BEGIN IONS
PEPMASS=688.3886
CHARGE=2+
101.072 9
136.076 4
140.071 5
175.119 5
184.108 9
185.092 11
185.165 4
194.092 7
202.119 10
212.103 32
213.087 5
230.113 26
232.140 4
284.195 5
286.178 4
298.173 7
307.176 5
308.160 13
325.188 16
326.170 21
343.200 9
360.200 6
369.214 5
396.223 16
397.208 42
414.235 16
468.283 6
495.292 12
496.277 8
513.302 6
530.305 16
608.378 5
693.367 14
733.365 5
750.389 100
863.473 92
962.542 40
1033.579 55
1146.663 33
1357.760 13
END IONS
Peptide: QTIAVIGYGIQGR [0.99]
Formula: C61H102N18O18 | Calculated monoisotopic mass: 1374.7619 Da | Bond coverage: 10 of 12 | Protein: Ketol-acid reductoisomerase (NADP(+)) (ilvC, A0A060HPS6) | Species: Nitrososphaera viennensis | Measured neutral mass: 1374.763 Da
Marked peaks: 175.119 y(1) +R; 232.140 y(2) +G; 360.200 y(3) +Q; 530.305 y(5) +GI; 693.367 y(6) +Y; 750.389 y(7) +G; 863.473 y(8) +I; 962.542 y(9) +V; 1033.579 y(10) +A; 1146.663 y(11) +I; 230.113 b(2) +QT; 343.200 b(3) +I; 414.235 b(4) +A; 513.302 b(5) +V; 733.365 y(7)-NH3; 212.103 b(2)-H2O; 213.087 b(2)-NH3; 325.188 b(3)-H2O; 326.170 b(3)-NH3; 396.223 b(4)-H2O; 397.208 b(4)-NH3; 495.292 b(5)-H2O; 496.277 b(5)-NH3; 608.378 b(6)-H2O; 101.072 a(1); 202.119 a(2); 284.195 internal IAV; 286.178 internal TIA; 136.076 immonium Y

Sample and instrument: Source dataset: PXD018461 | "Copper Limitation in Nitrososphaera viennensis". The biological material was derived from Nitrososphaera viennensis EN76. Sample conditions: strain: EN76; material: cells; treatment: copper limitation (TETA chelator); time: 13 days; extract: TRIzol protein extract. Proteolytic enzyme: trypsin. The instrument in this experiment was Q Exactive Plus. Fragments with a clear isotope pattern were recalculated as singly charged ions.